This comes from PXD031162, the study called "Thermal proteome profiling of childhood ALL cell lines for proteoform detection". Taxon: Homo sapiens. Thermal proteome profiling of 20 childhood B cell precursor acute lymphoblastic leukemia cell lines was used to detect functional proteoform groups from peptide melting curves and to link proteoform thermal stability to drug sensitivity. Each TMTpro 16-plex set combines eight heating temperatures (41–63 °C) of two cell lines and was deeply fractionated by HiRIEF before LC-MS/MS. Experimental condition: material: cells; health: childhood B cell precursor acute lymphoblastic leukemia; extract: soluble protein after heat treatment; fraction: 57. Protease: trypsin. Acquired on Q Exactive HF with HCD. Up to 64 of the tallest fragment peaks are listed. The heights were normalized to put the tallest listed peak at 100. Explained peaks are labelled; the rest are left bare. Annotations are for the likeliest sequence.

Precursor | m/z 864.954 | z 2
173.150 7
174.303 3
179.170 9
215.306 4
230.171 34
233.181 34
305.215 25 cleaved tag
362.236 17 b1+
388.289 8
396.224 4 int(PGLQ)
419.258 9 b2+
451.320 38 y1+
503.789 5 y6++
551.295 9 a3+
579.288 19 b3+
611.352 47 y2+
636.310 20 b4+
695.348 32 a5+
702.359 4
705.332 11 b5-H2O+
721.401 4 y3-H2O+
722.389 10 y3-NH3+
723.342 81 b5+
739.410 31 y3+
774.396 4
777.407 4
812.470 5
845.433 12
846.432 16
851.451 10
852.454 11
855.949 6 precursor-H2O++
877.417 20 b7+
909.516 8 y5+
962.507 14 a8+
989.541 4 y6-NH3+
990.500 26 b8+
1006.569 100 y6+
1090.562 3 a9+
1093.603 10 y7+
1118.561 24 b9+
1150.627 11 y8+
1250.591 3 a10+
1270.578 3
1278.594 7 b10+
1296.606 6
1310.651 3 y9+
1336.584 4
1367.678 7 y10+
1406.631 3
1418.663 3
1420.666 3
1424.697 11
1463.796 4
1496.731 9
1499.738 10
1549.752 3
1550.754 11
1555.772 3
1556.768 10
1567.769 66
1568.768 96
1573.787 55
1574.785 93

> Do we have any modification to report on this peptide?
Yes, report a TMTpro tag on the N-terminus, carbamidomethylation on C3, carbamidomethylation on C10 and a TMTpro tag on K11.

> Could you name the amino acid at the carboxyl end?
Residue: lysine (K).

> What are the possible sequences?
- [TMTpro]-GGC[Carbamidomethyl]GSPGLQC[Carbamidomethyl]K[TMTpro] | 99%

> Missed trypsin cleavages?
No missed sites.

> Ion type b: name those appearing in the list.
b1, b2, b3, b4, b5, b7, b8, b9 and b10.

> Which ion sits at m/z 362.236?
m/z 362.236 is due to b1+, that is, the first residue (G), charge 1+.

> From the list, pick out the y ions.
y1, y2, y3, y5, y6, y7, y8, y9 and y10.